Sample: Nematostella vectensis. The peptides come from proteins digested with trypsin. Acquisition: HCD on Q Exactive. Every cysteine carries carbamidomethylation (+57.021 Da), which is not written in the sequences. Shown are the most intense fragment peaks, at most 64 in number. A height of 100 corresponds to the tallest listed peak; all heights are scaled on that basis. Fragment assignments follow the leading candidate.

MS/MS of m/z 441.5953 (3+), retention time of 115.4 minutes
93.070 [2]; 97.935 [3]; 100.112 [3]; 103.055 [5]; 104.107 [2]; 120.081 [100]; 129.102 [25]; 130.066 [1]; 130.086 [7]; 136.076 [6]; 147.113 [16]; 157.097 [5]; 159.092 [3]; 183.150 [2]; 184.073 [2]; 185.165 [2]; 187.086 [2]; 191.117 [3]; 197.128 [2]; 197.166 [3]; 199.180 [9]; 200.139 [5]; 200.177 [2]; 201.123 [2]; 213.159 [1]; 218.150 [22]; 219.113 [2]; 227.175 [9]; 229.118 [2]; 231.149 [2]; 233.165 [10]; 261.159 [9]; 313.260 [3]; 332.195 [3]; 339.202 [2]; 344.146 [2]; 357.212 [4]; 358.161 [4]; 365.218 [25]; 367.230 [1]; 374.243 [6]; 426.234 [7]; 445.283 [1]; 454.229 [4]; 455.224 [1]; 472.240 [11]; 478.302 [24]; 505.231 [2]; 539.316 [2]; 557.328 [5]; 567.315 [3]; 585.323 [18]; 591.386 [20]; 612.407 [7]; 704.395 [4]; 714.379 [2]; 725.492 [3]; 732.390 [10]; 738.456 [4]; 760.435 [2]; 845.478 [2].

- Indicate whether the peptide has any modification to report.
  No reportable modification.

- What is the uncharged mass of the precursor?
  It comes to 1321.764 Da, via (m/z − 1.00728) × 3.

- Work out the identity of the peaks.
  147.113 y1
218.150 y2
365.218 y3
478.302 y4
591.386 y5
738.456 y6
357.212 b3
472.240 b4
585.323 b5
732.390 b6
845.478 b7
129.102 y1-H2O
130.086 y1-NH3
200.139 y2-H2O
201.123 y2-NH3
339.202 b3-H2O
454.229 b4-H2O
567.315 b5-H2O
714.379 b6-H2O
200.177 a2
557.328 a5
704.395 a6
191.117 int FA-CO
199.180 int LL-CO
219.113 int FA
227.175 int LL
229.118 int VE
233.165 int LF-CO
261.159 int LF
332.195 int LFA
344.146 int VED
358.161 int EDL
374.243 int LFL
445.283 int LLFA
505.231 int EDLF
120.081 imm(F)

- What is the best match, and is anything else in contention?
  KVEDLFLLFAK
Assignment confidence: almost certain

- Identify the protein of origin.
  EF-hand domain-containing protein (NEMVEDRAFT_v1g153193, A8DV03), residues 15 to 25.